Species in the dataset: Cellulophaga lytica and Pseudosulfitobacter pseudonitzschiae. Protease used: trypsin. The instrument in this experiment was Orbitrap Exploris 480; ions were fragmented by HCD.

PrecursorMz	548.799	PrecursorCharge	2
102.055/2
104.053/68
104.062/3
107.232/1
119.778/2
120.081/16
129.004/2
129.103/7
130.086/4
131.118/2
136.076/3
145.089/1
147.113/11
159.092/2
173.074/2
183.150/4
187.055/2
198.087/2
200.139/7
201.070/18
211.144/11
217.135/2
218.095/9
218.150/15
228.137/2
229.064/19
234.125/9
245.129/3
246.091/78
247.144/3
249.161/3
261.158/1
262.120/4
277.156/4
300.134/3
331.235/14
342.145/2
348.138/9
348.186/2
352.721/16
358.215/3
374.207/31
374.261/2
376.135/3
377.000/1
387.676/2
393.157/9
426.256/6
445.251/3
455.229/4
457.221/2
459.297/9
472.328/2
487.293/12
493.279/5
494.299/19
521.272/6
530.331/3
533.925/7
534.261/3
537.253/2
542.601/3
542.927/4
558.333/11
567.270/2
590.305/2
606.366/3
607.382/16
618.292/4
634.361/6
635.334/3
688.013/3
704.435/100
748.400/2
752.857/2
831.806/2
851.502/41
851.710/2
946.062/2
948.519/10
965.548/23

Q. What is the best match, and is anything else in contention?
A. MNFPLYIAK
Match probability: 0.99
Not ruled out: none

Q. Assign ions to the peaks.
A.
ion	m/z
y6	704.44
b2	246.09
immonium M	104.05
y7	851.50
internal PLY	374.21
y8	965.55
b2-NH3	229.06
y4	494.30
y5	607.38
y6++	352.72
immonium F	120.08
y2	218.15
y3	331.24
internal PLYI	487.29
internal PLYIA	558.33
internal PL	211.14
y1	147.11
y8-NH3	948.52
a2	218.10
b3	393.16
internal NF-CO	234.13
y2-H2O	200.14
y1-H2O	129.10
y7++	426.26
y1-NH3	130.09
internal LY	277.16
internal NF	262.12
internal PL-CO	183.15
internal FP	245.13
internal FPL	358.22
immonium Y	136.08
b3-NH3	376.14
internal LY-CO	249.16
internal FP-CO	217.14

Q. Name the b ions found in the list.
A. b2 and b3.

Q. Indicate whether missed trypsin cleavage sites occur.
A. There are none.

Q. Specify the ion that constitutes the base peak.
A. What appears at m/z 704.435 is y6, namely the last 6 residues (PLYIAK), charge 1+.

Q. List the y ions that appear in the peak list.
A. y1, y2, y3, y4, y5, y6, y7 and y8.